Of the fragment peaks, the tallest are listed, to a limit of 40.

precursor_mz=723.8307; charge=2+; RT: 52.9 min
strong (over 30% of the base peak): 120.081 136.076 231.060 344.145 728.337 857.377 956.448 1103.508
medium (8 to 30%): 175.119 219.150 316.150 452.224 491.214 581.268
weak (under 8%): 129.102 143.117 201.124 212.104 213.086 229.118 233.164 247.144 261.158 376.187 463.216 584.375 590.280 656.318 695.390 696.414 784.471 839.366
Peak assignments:
mz,ion
175.119,y1
452.224,y3
581.268,y4
728.337,y5
857.377,y6
956.448,y7
1103.508,y8
231.060,b2
344.145,b3
491.214,b4
590.280,b5
839.366,y6-H2O
316.150,a3
463.216,a4
201.124,int(DL-CO)
219.150,int(FV-CO)
229.118,int(DL)
233.164,int(LF-CO)
247.144,int(FV)
261.158,int(LF)
376.187,int(DLF)
120.081,F immonium
136.076,Y immonium
Interpretation: DDLFVEFENYR
Confidence: firm, 99%
PTMs: none
Calculated monoisotopic mass: 1445.6463 Da
Explained intensity: 94%
Neutral mass: 1445.647 Da
Order taken from the database: N9-Y10

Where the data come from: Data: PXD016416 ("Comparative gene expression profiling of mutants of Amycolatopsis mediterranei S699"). The biological material was derived from Amycolatopsis mediterranei S699. The digesting enzyme was trypsin. Acquired on Q Exactive.